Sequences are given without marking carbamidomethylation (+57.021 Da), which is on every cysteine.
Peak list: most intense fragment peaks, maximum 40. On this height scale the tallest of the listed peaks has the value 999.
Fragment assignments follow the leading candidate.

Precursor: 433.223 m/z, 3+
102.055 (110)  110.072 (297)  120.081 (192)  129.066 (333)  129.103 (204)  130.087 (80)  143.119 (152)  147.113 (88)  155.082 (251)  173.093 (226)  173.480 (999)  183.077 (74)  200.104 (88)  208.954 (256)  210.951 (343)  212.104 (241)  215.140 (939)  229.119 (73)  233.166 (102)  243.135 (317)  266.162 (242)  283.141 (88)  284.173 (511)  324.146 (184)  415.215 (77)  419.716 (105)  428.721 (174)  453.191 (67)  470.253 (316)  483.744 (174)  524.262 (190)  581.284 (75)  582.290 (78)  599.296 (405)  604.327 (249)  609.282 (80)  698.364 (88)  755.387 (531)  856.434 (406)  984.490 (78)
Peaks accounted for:
  147.113 y1 +K
  284.173 y2 +H
  470.253 y3 +W
  599.296 y4 +E
  698.364 y5 +V
  755.387 y6 +G
  856.434 y7 +T
  428.721 y7++
  984.490 y9 +GA
  243.135 b2 +LE
  129.103 y1-H2O
  130.087 y1-NH3
  266.162 y2-H2O
  581.284 y4-H2O
  419.716 y7-H2O++
  483.744 y9-H2O++
  582.290 b7-H2O
  215.140 a2
  129.066 int. AG
  155.082 int. AT-H2O
  173.093 int. AT
  200.104 int. AGA
  229.119 int. VE
  324.146 int. WH
  453.191 int. EWH
  102.055 imm. E
  110.072 imm. H
Rank 1: LEAGATGVEWHK 99%
Modified residues: none; Chemical formula: C58H88N16O18; Explained intensity: 68%; Source protein: Probable membrane transporter protein (DVU_0149, Q72FR4); Protein's organism: Nitratidesulfovibrio vulgaris; Residues whose order the peaks leave open: L1-E2, G4-A5

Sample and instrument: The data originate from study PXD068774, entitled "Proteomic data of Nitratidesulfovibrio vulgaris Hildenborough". This sample is of Nitratidesulfovibrio vulgaris str. Hildenborough origin. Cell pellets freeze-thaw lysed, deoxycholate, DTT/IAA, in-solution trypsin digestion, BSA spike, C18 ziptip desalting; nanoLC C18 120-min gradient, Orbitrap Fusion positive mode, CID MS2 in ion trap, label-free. Experimental condition: strain: Hildenborough DSM 644; material: whole cell pellet; treatment: no sulfamethoxazole; dose: 0 µM; medium: hydrogen, acetate, sulfate; time: day 31, late stationary phase; extract: tryptic digest of crude extract. Proteolytic enzyme: trypsin. The fragmentation method was HCD, and the measurements were made on Orbitrap Fusion.